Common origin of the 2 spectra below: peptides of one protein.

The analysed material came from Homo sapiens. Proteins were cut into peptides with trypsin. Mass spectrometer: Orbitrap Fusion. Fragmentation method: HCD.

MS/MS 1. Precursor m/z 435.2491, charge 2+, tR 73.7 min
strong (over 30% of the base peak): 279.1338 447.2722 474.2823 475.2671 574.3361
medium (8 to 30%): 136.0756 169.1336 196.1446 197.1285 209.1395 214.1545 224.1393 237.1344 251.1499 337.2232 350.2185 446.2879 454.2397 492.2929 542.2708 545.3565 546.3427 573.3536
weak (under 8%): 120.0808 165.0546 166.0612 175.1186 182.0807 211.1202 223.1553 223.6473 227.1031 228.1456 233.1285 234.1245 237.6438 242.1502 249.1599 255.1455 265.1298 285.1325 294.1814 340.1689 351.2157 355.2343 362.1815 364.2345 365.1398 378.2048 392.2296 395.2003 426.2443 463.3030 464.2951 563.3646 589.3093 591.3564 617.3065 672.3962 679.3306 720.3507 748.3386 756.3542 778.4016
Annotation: 182.0807 y1 +Y; 279.1338 y2 +P; 378.2048 y3 +V; 242.1502 b2 +QL; 355.2343 b3 +L; 492.2929 b4 +H; 591.3564 b5 +V; 224.1393 b2-H2O; 337.2232 b3-H2O; 474.2823 b4-H2O; 475.2671 b4-NH3; 237.6438 b4-H2O 2+; 573.3536 b5-H2O; 574.3361 b5-NH3; 214.1545 a2; 464.2951 a4; 563.3646 a5; 426.2443 precursor-H2O 2+; 169.1336 int(VP-CO); 197.1285 int(VP); 209.1395 int(HV-CO); 223.1553 int(LH-CO); 237.1344 int(HV); 251.1499 int(LH); 350.2185 int(LHV); 364.2345 int(LLH); 447.2722 int(LHVP); 463.3030 int(LLHV); 136.0756 imm(Y)
Candidate peptides:
#1 QLLHVPY: confident, 98%

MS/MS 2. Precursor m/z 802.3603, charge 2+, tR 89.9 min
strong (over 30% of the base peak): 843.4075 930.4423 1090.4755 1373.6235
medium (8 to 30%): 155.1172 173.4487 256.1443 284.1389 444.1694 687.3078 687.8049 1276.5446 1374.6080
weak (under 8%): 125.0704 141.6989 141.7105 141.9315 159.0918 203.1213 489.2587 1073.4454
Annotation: 489.2587 y3 +WQR; 843.4075 y6 +PQE; 930.4423 y7 +S; 1090.4755 y8 +C[Carbamidomethyl]; 1276.5446 y9 +W; 1373.6235 y10 +P; 687.3078 y10 2+; 1073.4454 y8-NH3; 203.1213 a2; 256.1443 int(PW-CO); 284.1389 int(PW); 444.1694 int(PWC[Carbamidomethyl]); 159.0918 imm(W); 687.8049 y10 2+ M+1
Candidate peptides:
#1 VMPWC[Carbamidomethyl]SPQEWQR: confident, 99%

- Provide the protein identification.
  Gem-associated protein 4 (GEMIN4, P57678).

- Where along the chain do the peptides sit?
  VMPWCSPQEWQR (860-871), QLLHVPY (883-889).

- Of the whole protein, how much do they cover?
  Coverage: 19 of 1058 residues, 2%.